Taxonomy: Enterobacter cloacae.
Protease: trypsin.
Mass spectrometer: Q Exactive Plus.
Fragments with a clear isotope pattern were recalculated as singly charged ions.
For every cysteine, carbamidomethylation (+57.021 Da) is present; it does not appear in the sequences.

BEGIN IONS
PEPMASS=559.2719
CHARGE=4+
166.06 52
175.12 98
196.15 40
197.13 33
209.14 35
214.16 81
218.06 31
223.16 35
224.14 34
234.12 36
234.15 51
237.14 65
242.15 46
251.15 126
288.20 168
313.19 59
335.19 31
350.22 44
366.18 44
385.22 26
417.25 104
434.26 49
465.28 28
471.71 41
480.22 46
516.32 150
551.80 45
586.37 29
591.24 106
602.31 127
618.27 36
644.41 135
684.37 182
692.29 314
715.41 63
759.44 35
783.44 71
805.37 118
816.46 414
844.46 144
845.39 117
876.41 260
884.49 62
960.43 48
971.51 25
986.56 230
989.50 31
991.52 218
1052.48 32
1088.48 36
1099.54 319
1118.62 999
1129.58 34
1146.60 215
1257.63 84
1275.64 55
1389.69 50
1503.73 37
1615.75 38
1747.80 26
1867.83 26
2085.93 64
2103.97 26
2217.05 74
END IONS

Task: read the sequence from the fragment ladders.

With a charge of 4+, the precursor at m/z 559.2719 amounts to 2233.058 Da as a neutral molecule.

y series read C-terminus first; origin at water plus a proton (19.018):
y1 175.12: +156.10 = R
y2 288.20: +113.08 = L/I
y3 417.25: +129.05 = E
y4 516.32: +99.07 = V
y5 644.41: +128.09 = K
y6 759.44: +115.03 = D
y7 816.46: +57.02 = G
y9 986.56: +170.10 = maybe A + V, or G + L/I; order not shown
y10 1146.60: +160.04 = C(+57.02)
y11 1275.64: +129.04 = E
y12 1389.69: +114.05 = N
y13 1503.73: +114.04 = N
y15 1747.80: +244.07 = maybe D + E, or M(+15.99) + P; order not shown
From the last y ion to the intact peptide (MH+): 486.27 = an open gap

Reading the b ions from the N-terminus, with a proton (1.007) as the start:
b2 251.15: +250.14 = maybe H + L/I; order not shown
b3 350.22: +99.07 = V
b5 602.31: +252.09 = maybe D + H; order not shown
b7 845.39: +243.08 = maybe D + Q, or E + N; order not shown
b9 1088.48: +243.09 = maybe D + Q, or E + N, or G + W; order not shown

Joining the ladders at b 350.22 and y 1747.80: 137.05 = H
Joining the ladders at b 602.31 and y 1747.80: 115.04 = D
Joining the ladders at b 602.31 and y 1503.73: 129.03 = E

These steps get as far as [250.14]VHDENNEC[170.10]GDKVELR, leaving the gaps open. Mass does not tell L from I, so L stands for either.

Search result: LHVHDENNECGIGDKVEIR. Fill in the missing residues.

- LH: calculated 250.143, observed 250.14
- GI: calculated 170.106, observed 170.10
Whole peptide: calculated 2233.055 Da, measured 2233.058.

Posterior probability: 99%
Peak labels:
175.12: y1
209.14: internal-HV-CO
218.06: internal-CG
223.16: a2
237.14: internal-HV
251.15: b2
288.20: y2
350.22: b3
366.18: b6++
417.25: y3
465.28: y8++
471.71: b8-NH3++
480.22: b8++
516.32: y4
602.31: b5
644.41: y5
759.44: y6
816.46: y7
845.39: b7
986.56: y9
1052.48: y18-NH3++
1088.48: b9
1129.58: y10-NH3
1146.60: y10
1257.63: y11-H2O
1275.64: y11
1389.69: y12
1503.73: y13
1615.75: y14-NH3
1747.80: y15
1867.83: y16-NH3
2103.97: y18-NH3